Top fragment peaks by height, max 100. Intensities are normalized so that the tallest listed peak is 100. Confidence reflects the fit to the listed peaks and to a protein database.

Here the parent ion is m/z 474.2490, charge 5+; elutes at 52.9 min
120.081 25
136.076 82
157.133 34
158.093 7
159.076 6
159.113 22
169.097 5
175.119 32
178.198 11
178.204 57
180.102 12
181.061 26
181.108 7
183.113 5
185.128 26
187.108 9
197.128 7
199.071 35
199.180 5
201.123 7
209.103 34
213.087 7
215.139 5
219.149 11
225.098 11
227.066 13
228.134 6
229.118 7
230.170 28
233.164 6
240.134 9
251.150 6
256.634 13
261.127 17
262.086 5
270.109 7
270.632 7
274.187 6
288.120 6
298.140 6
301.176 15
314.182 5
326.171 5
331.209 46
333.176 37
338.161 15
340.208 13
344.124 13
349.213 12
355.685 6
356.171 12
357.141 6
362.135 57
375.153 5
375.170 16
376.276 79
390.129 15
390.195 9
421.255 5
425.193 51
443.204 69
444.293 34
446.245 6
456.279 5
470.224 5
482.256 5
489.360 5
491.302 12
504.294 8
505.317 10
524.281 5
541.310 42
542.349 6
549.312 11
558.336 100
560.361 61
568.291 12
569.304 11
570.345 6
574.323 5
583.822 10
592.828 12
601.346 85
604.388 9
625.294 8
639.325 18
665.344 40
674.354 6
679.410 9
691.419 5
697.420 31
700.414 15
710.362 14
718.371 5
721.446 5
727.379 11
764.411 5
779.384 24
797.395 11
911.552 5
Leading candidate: HAFSPVASVESASGETLHSPK(tmt) (prob. 99%)
Molecular formula: C101[13C]4H164N27[15N]O34
Theoretical neutral mass: 2366.2069 Da
Mass error: +0.7 ppm
Matched intensity: 35%
Bonds covered: 13 of 20
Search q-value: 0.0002
From protein: Alpha-2-HS-glycoprotein (Ahsg, P29699)
Protein positions: 302-322
Precursor neutral mass: 2366.209 Da
Stretches of unproven order: H1-A2, V9-A12, G14-E15, T16-L17, S19-P20
Ions assigned:
- 120.081: F immonium
- 181.108: a2+
- 209.103: b2+
- 230.170: cleaved tag
- 270.109: internal ESA-H2O
- 270.632: b5++
- 288.120: internal ESA
- 338.161: b3-H2O+
- 340.208: y4-H2O++
- 349.213: y4++
- 355.685: b7++
- 356.171: b3+
- 375.153: internal ESAS
- 376.276: y1+
- 390.195: b8-H2O++
- 425.193: b4-H2O+
- 443.204: b4+
- 456.279: y6++
- 524.281: y13+++
- 542.349: y3-H2O+
- 549.312: y8++
- 560.361: y3+
- 583.822: y9-H2O++
- 592.828: y9++
- 639.325: b6+
- 679.410: y4-H2O+
- 697.420: y4+
- 710.362: b7+
- 727.379: y12-H2O++
- 779.384: b8-H2O+
- 797.395: b8+
- 911.552: y6+

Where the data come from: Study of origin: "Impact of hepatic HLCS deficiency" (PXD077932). Material from Mus musculus was analysed. Sample conditions: run type: fraction series; material: liver; genotype: Hlcs floxed; time: 24 h fasted; tmt mix: eGFP-injected control and iCre-injected Hlcs liver knockout; fraction: 18. The protease here was trypsin. The instrument in this experiment was Orbitrap Fusion Lumos; ions were fragmented by HCD.